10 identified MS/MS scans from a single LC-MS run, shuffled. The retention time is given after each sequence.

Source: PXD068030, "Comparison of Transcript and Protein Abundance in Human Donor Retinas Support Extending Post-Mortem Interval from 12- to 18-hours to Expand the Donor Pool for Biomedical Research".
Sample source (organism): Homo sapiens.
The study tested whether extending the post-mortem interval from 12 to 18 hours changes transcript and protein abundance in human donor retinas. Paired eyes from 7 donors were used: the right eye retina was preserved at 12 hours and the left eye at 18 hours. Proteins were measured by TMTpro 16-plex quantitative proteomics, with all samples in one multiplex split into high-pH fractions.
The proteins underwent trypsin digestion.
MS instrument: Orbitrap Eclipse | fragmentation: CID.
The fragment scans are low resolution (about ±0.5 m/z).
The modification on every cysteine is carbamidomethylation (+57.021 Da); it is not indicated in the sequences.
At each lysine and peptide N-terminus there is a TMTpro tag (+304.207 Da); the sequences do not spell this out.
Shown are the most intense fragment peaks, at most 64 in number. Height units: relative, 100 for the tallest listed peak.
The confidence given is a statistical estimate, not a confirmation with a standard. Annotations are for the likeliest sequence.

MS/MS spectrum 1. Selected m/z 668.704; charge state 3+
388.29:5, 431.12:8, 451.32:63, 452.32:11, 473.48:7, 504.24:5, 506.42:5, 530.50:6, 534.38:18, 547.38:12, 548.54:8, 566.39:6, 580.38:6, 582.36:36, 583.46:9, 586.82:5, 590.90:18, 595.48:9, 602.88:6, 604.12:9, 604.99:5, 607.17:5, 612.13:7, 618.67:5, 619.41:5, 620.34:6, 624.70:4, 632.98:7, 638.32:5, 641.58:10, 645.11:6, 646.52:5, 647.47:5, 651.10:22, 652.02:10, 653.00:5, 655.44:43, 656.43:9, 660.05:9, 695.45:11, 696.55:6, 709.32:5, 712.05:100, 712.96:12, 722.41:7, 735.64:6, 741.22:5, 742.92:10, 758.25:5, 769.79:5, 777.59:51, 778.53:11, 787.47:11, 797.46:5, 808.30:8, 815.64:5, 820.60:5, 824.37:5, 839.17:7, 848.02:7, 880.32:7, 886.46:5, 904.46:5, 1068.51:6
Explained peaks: 451.32 (y1 +K) | 582.36 (y2 +M) | 695.45 (y3 +L) | 824.37 (y4 +E) | 904.46 (b5) | 534.38 (b6(2+) +Y) | 590.90 (b7(2+) +L) | 655.44 (b8(2+) +E) | 712.05 (b9(2+) +L) | 777.59 (b10(2+) +M) | 452.32 (y1+i) | 583.46 (y2+i) | 696.55 (y3+i)
Top candidate: ENNELYLELMK (confidence 0.99)
Eluted at 78.3 min

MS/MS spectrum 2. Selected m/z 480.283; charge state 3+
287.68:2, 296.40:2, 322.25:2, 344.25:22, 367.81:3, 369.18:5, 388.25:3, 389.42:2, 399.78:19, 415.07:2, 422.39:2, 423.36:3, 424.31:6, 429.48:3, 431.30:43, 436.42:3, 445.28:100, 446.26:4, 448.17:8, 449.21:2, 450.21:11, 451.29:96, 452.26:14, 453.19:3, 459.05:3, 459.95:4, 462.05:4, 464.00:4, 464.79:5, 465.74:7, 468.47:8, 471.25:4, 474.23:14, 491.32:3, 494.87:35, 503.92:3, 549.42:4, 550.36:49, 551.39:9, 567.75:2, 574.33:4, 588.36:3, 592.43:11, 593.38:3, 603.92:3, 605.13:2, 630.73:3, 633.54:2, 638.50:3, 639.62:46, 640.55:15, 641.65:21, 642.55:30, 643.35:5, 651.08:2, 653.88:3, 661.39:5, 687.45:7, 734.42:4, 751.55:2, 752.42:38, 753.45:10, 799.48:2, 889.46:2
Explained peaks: 451.29 (y1 +K) | 550.36 (y2 +V) | 687.45 (y3 +H) | 424.31 (y4(2+) +C) | 491.32 (b2 +SV) | 592.43 (b3 +T) | 752.42 (b4 +C) | 889.46 (b5 +H) | 445.28 (b5(2+)) | 494.87 (b6(2+) +V) | 574.33 (b3-18) | 734.42 (b4-18) | 452.26 (y1+i) | 551.39 (y2+i) | 593.38 (b3+i) | 753.45 (b4+i)
Top candidate: SVTCHVK (confidence 0.98)
Eluted at 27.7 min

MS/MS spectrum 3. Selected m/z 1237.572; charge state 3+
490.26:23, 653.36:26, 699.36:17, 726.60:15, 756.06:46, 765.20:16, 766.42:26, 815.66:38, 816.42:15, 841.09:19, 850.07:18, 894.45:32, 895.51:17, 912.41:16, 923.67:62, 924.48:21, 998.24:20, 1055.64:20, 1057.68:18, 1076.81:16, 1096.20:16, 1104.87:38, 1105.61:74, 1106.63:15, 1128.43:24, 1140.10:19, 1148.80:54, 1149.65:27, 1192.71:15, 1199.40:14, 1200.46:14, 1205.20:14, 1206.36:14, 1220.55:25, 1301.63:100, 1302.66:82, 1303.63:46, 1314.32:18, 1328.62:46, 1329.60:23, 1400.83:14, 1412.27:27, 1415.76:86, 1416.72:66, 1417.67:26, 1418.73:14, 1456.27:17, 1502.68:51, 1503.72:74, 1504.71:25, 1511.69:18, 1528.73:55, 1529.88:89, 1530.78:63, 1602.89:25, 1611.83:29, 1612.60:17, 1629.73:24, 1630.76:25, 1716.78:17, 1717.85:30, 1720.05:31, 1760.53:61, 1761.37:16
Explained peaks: 490.26 (y4) | 653.36 (y5 +Y) | 766.42 (y6 +L) | 894.45 (y7 +Q) | 1057.68 (y8 +Y) | 1301.63 (y10 +PF) | 1415.76 (y11 +N) | 1502.68 (y12 +S) | 912.41 (b5) | 1128.43 (b7 +SE) | 1328.62 (b9 +AE) | 1528.73 (b11 +SI) | 1629.73 (b12 +T) | 1055.64 (b16(2+)) | 1104.87 (b17(2+) +V) | 1529.88 (b24(2+)) | 923.67 (b14-18(2+)) | 1096.20 (b17-18(2+)) | 998.24 (y16(2+) or b15(2+)) | 1148.80 (y19(2+) or b18(2+)) | 1716.78 (b13 or y14) | 895.51 (y7+i) | 1302.66 (y10+i) | 1329.60 (b9+i) | 1416.72 (y11+i) | 1630.76 (b12+i)
Top candidate: YEEGESEAESITSFMDVSNPFYQLYDTVR (confidence 0.99)
Eluted at 112.8 min

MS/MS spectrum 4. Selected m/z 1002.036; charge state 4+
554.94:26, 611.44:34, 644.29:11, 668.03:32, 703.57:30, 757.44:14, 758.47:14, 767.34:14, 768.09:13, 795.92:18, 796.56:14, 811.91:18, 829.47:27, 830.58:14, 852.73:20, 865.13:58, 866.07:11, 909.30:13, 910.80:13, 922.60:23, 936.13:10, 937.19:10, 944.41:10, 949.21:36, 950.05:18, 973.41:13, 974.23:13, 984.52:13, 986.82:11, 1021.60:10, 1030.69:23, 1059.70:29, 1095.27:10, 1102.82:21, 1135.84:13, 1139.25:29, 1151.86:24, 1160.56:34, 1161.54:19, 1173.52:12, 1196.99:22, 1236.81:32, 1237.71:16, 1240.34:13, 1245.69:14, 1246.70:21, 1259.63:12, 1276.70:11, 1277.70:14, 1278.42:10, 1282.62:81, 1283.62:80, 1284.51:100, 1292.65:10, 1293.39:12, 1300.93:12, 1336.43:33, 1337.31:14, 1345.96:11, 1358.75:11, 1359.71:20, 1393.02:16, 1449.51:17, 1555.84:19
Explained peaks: 829.47 (y7) | 944.41 (y8 +D) | 1160.56 (y10 +SE) | 865.13 (y15(2+)) | 922.60 (y16(2+) +D) | 986.82 (y17(2+) +E) | 1030.69 (y18(2+) +S) | 1095.27 (y19(2+) +E) | 1151.86 (y20(2+) +L) | 1236.81 (y22(2+) +GL) | 1300.93 (y23(2+) +Q) | 1336.43 (y24(2+) +A) | 1393.02 (y25(2+) +I) | 1449.51 (y26(2+) +L) | 554.94 (b4(2+)) | 611.44 (b5(2+) +L) | 668.03 (b6(2+) +I) | 703.57 (b7(2+) +A) | 795.92 (b9(2+) +QG) | 852.73 (b10(2+) +L) | 909.30 (b11(2+) +L) | 1139.25 (b15(2+)) | 949.21 (b20(3+)) | 1102.82 (b24(3+)) | 1135.84 (b25(3+) +V) | 1173.52 (b26(3+) +L) | 1021.60 (y18-18(2+) or b22(3+)) | 830.58 (y7+i) | 1161.54 (y10+i)
Top candidate: IKEELIAQGLLESEDRPAEDSEDEVLAELR (confidence 0.99)
Eluted at 93.6 min

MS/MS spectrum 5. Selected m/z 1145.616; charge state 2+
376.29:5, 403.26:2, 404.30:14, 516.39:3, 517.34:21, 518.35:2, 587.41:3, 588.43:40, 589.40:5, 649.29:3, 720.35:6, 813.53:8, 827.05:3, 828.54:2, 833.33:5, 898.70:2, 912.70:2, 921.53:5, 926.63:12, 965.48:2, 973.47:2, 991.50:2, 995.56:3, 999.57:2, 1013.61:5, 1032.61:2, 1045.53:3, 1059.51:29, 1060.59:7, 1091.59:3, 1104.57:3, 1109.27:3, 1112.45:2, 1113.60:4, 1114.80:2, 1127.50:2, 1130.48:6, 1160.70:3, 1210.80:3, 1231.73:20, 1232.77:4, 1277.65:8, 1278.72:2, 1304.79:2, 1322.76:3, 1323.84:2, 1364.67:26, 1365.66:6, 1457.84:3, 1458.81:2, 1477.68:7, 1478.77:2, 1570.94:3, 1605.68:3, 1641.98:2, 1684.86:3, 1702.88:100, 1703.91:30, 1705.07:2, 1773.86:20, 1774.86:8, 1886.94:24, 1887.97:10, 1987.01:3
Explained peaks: 649.29 (y5) | 720.35 (y6 +A) | 833.33 (y7 +I) | 1059.51 (y9 +PE) | 1130.48 (y10 +A) | 1277.65 (y11 +F) | 1364.67 (y12 +S) | 1477.68 (y13 +I) | 1605.68 (y14 +Q) | 1702.88 (y15 +P) | 1773.86 (y16 +A) | 1886.94 (y17 +L) | 404.30 (b1 +V) | 517.34 (b2 +L) | 588.43 (b3 +A) | 813.53 (b5 +PQ) | 926.63 (b6 +I) | 1013.61 (b7 +S) | 1160.70 (b8 +F) | 1231.73 (b9 +A) | 1457.84 (b11 +PE) | 1570.94 (b12 +I) | 1641.98 (b13 +A) | 1987.01 (b16 +SEE) | 1112.45 (y10-18) | 1113.60 (y10-17) | 1684.86 (y15-18) | 995.56 (b7-18) | 376.29 (a1) | 898.70 (a6) | 518.35 (b2+i) | 589.40 (b3+i) | 1060.59 (y9+i) | 1114.80 (y10-17+i) | 1232.77 (b9+i) | 1278.72 (y11+i) | 1365.66 (y12+i) | 1458.81 (b11+i) | 1478.77 (y13+i) | 1703.91 (y15+i) | 1774.86 (y16+i) | 1887.97 (y17+i)
Top candidate: VLAPQISFAPEIASEEER (confidence 0.99)
Eluted at 80.2 min

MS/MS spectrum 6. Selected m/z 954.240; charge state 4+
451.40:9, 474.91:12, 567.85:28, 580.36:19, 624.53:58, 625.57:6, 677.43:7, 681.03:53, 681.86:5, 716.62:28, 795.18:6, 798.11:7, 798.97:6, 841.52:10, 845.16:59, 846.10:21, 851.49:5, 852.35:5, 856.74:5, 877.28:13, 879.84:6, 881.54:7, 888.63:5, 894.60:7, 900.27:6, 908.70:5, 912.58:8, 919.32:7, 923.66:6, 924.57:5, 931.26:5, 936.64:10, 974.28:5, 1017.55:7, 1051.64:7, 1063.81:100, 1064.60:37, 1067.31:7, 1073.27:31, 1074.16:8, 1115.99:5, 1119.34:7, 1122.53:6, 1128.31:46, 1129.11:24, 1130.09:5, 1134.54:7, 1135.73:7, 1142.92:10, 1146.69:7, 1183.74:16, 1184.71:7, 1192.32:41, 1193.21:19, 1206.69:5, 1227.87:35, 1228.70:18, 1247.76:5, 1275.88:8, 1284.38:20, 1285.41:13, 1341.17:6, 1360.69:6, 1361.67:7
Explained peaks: 451.40 (y1 +K) | 580.36 (y2 +E) | 881.54 (y5 +DSV) | 841.52 (y13(2+)) | 1063.81 (y17(2+)) | 1128.31 (y18(2+) +E) | 1192.32 (y19(2+) +Q) | 1227.87 (y20(2+) +A) | 1284.38 (y21(2+) +I) | 677.43 (b4) | 474.91 (b7(2+) +AEA) | 1134.54 (b8 +W) | 567.85 (b8(2+)) | 1247.76 (b9 +L) | 624.53 (b9(2+)) | 1360.69 (b10 +I) | 681.03 (b10(2+)) | 716.62 (b11(2+) +A) | 845.16 (b13(2+) +QE) | 1067.31 (b17(2+)) | 877.28 (b6 or y14(2+)) | 1361.67 (b10+i)
Top candidate: DASVAEAWLIAQEPYLASGDFGHTVDSVEK (confidence 0.99)
Eluted at 98.0 min

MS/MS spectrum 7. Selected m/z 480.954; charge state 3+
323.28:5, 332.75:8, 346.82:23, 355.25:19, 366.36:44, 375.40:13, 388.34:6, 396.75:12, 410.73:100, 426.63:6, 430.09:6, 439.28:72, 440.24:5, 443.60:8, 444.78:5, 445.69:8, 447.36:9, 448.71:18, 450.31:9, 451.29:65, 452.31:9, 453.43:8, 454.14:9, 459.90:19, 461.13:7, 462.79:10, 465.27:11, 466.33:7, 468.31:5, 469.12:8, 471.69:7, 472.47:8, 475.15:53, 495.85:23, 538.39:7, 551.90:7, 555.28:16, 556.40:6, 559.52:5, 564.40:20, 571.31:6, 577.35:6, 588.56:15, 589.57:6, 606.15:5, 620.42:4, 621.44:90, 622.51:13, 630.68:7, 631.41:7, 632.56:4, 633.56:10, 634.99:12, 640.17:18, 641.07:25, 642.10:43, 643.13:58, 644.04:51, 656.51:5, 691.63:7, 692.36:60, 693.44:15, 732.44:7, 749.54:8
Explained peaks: 451.29 (y1 +K) | 564.40 (y2 +L) | 692.36 (y4 +GA) | 346.82 (y4(2+)) | 410.73 (y5(2+) +Q) | 621.44 (b3 +MQG) | 375.40 (b4(2+) +Q) | 495.85 (b7(2+) +GAL) | 366.36 (b4-18(2+)) | 439.28 (y6(2+) or b6(2+)) | 475.15 (p-18(3+)) | 452.31 (y1+i) | 622.51 (b3+i) | 693.44 (y4+i)
Top candidate: MQGQGALK (confidence 0.90)
Eluted at 29.4 min

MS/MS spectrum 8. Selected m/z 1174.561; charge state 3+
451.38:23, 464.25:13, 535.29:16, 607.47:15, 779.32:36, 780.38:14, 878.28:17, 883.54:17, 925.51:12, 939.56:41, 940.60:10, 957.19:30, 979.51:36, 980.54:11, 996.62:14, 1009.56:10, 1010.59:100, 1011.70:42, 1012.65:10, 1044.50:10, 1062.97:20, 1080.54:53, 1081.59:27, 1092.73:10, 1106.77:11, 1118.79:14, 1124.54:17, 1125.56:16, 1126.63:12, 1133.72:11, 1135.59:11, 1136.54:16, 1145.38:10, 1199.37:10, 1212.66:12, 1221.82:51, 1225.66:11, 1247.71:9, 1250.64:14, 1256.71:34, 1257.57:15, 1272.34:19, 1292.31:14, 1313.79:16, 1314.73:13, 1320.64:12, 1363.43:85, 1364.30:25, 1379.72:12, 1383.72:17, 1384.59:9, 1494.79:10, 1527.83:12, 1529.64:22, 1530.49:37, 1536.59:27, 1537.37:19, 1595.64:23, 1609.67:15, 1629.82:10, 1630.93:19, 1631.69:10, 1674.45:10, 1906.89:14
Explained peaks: 464.25 (y4) | 535.29 (y5 +A) | 779.32 (y7 +DE) | 878.28 (y8 +V) | 979.51 (y9 +T) | 1080.54 (y10 +T) | 1250.64 (y12 +AV) | 1379.72 (y13 +E) | 1609.67 (y15 +TE) | 925.51 (b4) | 996.62 (b5 +A) | 1124.54 (b6 +Q) | 1225.66 (b7 +T) | 1383.72 (b9 +SA) | 1527.83 (b11 +GS) | 957.19 (b15(2+)) | 1136.54 (b18(2+) +TEE) | 1221.82 (b20(2+) +AV) | 1272.34 (b21(2+) +T) | 1529.64 (b26(2+)) | 1595.64 (b27(2+) +M) | 1630.93 (b28(2+) +A) | 1674.45 (b29(2+) +S) | 1212.66 (b20-18(2+)) | 1313.79 (b22-18(2+)) | 1363.43 (b23-18(2+)) | 780.38 (y7+i) | 980.54 (y9+i) | 1081.59 (y10+i) | 1384.59 (b9+i)
Top candidate: FYFYAQTSAGSGSQITEEAVTTVDEAMASR (confidence 0.99)
Eluted at 104.4 min

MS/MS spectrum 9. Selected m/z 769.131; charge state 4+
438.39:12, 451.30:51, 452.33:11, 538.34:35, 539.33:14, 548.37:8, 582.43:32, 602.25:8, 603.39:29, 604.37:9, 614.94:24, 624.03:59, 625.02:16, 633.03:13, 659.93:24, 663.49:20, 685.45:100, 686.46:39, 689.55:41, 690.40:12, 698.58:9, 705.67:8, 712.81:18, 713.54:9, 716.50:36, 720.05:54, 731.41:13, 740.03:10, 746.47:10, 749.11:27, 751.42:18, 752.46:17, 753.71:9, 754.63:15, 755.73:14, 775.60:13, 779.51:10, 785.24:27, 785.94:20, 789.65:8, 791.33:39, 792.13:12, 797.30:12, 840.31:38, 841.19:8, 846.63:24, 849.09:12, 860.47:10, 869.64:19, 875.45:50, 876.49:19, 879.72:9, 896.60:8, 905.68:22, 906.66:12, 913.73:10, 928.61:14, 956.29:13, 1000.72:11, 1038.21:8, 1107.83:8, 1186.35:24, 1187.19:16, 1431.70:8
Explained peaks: 451.30 (y1 +K) | 538.34 (y2 +S) | 685.45 (y3 +F) | 1000.72 (y6 +DTV) | 689.55 (y9(2+) +EFT) | 789.65 (y11(2+) +AE) | 840.31 (y12(2+) +T) | 905.68 (y13(2+) +M) | 956.29 (y14(2+) +T) | 1107.83 (y17(2+) +SDT) | 603.39 (b3 +AIN) | 860.47 (b5 +PC) | 582.43 (b8(2+) +SDT) | 749.11 (b11(2+) +TMT) | 849.09 (b13(2+) +AE) | 913.73 (b14(2+) +E) | 896.60 (y13-18(2+)) | 740.03 (b11-18(2+)) | 775.60 (b12-18(2+)) | 452.33 (y1+i) | 539.33 (y2+i) | 604.37 (b3+i) | 686.46 (y3+i)
Top candidate: AINPCSDTTMTAEEFTDTVFSK (confidence 0.99)
Eluted at 88.8 min

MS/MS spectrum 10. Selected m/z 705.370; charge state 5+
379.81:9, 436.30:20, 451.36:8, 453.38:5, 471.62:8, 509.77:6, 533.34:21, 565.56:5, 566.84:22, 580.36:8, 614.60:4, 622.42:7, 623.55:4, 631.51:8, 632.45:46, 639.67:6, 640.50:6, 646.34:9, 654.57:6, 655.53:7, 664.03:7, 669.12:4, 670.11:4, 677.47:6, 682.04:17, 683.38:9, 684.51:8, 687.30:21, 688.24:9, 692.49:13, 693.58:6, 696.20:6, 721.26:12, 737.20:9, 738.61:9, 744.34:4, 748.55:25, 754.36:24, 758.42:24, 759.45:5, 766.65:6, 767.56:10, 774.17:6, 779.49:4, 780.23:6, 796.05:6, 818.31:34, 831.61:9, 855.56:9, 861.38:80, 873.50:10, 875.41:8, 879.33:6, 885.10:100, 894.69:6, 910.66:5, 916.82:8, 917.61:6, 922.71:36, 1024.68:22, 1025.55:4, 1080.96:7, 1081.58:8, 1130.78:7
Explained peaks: 451.36 (y1 +K) | 566.84 (y7(2+)) | 632.45 (y8(2+) +M) | 682.04 (y9(2+) +V) | 738.61 (y10(2+) +L) | 737.20 (y17(3+)) | 818.31 (y19(3+) +DQ) | 861.38 (y20(3+) +E) | 885.10 (y21(3+) +A) | 922.71 (y22(3+) +L) | 533.34 (b2 +VE) | 758.42 (b4 +PQ) | 436.30 (b5(2+) +L) | 1024.68 (b16(2+)) | 1130.78 (b18(2+) +LV) | 759.45 (b4+i)
Top candidate: VEPQLAEDQPVHGDLDLVMNLMDAHK (confidence 0.99)
Eluted at 92.4 min